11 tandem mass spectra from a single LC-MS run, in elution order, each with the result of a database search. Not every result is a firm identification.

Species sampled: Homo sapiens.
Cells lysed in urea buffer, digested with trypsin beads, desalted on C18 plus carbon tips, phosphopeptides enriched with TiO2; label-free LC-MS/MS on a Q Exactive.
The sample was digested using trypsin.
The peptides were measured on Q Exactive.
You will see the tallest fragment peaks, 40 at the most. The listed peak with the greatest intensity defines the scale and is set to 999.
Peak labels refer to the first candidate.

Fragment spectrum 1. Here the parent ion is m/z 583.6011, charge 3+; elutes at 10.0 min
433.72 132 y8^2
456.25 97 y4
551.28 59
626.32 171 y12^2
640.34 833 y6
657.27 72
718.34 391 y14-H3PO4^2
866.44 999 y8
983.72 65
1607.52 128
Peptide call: SKS(+79.97)DGEAKPEPSPSPR (0.85)

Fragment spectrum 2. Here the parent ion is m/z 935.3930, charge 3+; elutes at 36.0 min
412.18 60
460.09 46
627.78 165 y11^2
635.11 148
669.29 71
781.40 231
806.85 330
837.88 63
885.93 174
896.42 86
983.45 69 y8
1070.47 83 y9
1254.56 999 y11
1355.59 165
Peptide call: C(+57.02)NT(+79.97)AAPM(+15.99)WLNGTHPSSDEGIVS(+79.97)RK (0.20); alternatively C(+57.02)NT(+79.97)AAPM(+15.99)WLNGTHPSS(+79.97)DEGIVSRK (0.10); alternatively C(+57.02)NT(+79.97)AAPM(+15.99)WLNGTHPS(+79.97)SDEGIVSRK (0.10); alternatively C(+57.02)NTAAPM(+15.99)WLNGT(+79.97)HPSSDEGIVS(+79.97)RK (0.05)
Too few site-determining ions to place the modification firmly.

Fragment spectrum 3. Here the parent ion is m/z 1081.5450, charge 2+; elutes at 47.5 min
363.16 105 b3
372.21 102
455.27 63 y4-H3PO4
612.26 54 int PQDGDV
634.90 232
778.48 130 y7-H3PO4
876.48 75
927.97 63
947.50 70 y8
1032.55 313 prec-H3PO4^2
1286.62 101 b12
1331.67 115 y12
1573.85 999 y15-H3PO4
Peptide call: NFTKPQDGDVIAPLIT(+79.97)PQK (0.90)

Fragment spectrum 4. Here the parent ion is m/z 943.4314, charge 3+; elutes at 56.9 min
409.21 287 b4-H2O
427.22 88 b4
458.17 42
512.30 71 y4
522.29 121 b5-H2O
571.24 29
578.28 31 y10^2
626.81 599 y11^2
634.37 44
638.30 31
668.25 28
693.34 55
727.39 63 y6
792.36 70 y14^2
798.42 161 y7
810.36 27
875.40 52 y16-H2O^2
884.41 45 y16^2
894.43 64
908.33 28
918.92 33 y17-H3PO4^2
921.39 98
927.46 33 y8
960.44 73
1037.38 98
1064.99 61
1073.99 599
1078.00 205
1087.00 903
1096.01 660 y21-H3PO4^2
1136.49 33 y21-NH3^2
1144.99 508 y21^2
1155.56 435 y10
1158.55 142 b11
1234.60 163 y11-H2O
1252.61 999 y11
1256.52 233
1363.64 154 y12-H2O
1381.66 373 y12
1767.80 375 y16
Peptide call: DLPTIPGVTS(+79.97)PSSDEPPMEASQSHLR (0.95)

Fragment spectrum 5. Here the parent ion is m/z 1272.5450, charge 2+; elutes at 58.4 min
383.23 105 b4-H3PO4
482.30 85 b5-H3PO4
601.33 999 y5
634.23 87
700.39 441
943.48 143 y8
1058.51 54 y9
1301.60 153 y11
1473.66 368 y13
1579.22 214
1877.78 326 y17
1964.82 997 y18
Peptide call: S(+79.97)LLSVSSGMEGDNEDNEVPEVTR (0.50); alternatively SLLS(+79.97)VSSGMEGDNEDNEVPEVTR (0.40)
Too few site-determining ions to place the modification firmly.

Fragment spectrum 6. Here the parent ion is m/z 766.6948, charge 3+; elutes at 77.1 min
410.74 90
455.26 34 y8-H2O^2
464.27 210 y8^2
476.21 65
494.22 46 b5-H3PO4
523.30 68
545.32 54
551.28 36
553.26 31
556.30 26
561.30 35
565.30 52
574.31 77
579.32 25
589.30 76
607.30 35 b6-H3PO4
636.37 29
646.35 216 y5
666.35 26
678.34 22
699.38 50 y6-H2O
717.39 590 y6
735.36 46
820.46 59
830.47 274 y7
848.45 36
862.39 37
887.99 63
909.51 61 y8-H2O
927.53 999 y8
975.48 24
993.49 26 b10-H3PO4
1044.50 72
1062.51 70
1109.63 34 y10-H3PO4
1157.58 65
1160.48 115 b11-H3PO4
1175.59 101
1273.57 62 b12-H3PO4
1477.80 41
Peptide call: EPT(+79.97)PSIASDIS(+79.97)LPIATQELR (0.65); alternatively EPTPS(+79.97)IASDIS(+79.97)LPIATQELR (0.20); alternatively EPTPSIAS(+79.97)DIS(+79.97)LPIATQELR (0.10)
Too few site-determining ions to place the modification firmly.

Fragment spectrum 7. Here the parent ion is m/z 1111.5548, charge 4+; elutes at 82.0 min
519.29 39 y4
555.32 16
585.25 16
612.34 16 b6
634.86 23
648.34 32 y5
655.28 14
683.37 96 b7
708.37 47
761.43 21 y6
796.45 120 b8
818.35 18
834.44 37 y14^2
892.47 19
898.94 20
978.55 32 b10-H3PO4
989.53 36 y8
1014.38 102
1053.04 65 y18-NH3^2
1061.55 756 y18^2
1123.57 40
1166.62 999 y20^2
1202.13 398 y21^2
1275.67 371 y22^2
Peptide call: LAGLEQAILS(+79.97)PGQNSGNYFAPIPLEDHAENKVDILEMLQK (0.70); alternatively LAGLEQAILSPGQNS(+79.97)GNYFAPIPLEDHAENKVDILEMLQK (0.15)
Too few site-determining ions to place the modification firmly.

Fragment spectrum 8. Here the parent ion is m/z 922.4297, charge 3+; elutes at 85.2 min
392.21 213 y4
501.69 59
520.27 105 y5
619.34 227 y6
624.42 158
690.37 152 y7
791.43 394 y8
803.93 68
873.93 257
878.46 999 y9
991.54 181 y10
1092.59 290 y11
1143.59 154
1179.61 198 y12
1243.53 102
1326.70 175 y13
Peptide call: ENENSS(+79.97)PVAGAFGVFSTISTAVQSTGK (0.70); alternatively ENENS(+79.97)SPVAGAFGVFSTISTAVQSTGK (0.20)
Too few site-determining ions to place the modification firmly.

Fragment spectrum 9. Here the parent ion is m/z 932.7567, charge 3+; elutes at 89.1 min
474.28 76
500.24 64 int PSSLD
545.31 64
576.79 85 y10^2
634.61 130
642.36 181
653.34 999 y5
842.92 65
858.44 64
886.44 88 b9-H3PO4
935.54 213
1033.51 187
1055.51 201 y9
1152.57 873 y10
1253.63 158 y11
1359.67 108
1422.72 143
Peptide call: DEPPPLS(+79.97)PAPLT(+79.97)PATPSSLDPFFSR (0.55)

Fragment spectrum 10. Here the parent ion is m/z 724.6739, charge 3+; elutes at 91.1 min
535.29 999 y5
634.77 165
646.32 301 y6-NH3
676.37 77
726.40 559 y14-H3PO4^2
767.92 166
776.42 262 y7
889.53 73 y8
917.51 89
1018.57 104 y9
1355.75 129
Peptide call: (+42.01)-AAASVT(+79.97)PPGS(+79.97)LELLQPGFSK (0.60); alternatively (+42.01)-AAAS(+79.97)VTPPGS(+79.97)LELLQPGFSK (0.20); alternatively (+42.01)-AAAS(+79.97)VT(+79.97)PPGSLELLQPGFSK (0.10)
Too few site-determining ions to place the modification firmly.

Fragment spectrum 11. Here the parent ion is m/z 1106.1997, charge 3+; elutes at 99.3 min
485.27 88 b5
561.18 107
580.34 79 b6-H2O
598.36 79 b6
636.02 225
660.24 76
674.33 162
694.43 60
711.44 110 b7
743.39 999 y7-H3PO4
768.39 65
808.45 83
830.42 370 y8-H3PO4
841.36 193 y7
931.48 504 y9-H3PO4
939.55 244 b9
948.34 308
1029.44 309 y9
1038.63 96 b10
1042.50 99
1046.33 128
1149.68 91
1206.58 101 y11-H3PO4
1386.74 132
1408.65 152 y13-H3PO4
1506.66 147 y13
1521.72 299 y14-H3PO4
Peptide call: ATLQALLEVVASDDGDVLDSFQTSPS(+79.97)TESLK (0.35); alternatively ATLQALLEVVASDDGDVLDSFQTSPSTES(+79.97)LK (0.30); alternatively ATLQALLEVVASDDGDVLDSFQTSPST(+79.97)ESLK (0.20)
Too few site-determining ions to place the modification firmly.